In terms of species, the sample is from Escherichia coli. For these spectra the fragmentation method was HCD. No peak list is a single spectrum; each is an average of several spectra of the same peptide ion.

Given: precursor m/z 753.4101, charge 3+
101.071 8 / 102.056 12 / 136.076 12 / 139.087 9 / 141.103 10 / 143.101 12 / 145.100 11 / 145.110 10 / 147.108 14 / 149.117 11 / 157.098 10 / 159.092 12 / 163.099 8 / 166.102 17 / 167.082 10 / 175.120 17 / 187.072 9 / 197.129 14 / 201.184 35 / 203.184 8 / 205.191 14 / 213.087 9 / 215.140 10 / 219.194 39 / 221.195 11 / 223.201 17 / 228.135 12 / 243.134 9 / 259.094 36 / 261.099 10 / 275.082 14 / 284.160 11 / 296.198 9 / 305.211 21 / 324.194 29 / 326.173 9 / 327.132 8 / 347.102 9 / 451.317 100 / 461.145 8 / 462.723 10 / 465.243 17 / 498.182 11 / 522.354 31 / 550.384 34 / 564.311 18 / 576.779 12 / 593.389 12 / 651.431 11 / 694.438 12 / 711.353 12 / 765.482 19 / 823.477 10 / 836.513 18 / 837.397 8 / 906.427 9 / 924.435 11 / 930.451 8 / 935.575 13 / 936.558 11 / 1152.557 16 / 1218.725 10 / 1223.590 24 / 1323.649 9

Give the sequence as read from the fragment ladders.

The neutral mass calculated from the precursor m/z 753.4101 and charge 3+ is 2257.208 Da.

y series, reading in from the C-terminus, initial value water plus a proton (19.018):
y1 451.317: +432.299 = K(+304.21)
y2 522.354: +71.037 = A
y3 593.389: +71.035 = A
y4 694.438: +101.049 = T
y5 823.477: +129.039 = E
y6 936.558: +113.081 = L/I
End of the y ladder to MH+: 1321.66 = a gap, not read here

Reading from the N-terminal end, the b series starts at a proton (1.007):
b? 465.243: +464.236 = a gap, perhaps C + G, after taking off the terminal +304.21
b? 564.311: +99.068 = V
b? 837.397: +273.086 = a gap, not read here
b? 924.435: +87.038 = S
b? 1152.557: +228.122 = a gap, perhaps D + L/I, or E + V
b? 1223.590: +71.033 = A

Given the precursor mass, the b ion at 1223.590 and the y ion at 936.558 break bonds that are 99.08 apart: V

Together the steps give [gap 464.236]V[gap 273.086]S[gap 228.122]AVLETAAK(+304.21), with each open stretch written as its mass. L is written for L/I.

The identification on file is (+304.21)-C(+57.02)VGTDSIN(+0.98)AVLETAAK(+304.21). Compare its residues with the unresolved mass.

- (+304.21)-C(+57.02): calculated 464.236, observed 464.236
- GTD: calculated 273.096, observed 273.086
- IN(+0.98): calculated 228.111, observed 228.122
Peptide mass: 2257.209 Da (calculated).

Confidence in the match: 0.99
Explained peaks: 102.056 imm(E), 305.211 intact tag, 451.317 y1, 465.243 b1, 522.354 y2, 564.311 b2, 593.389 y3, 694.438 y4, 823.477 y5, 837.397 b5, 906.427 b6-H2O, 924.435 b6, 936.558 y6, 1152.557 b8, 1223.590 b9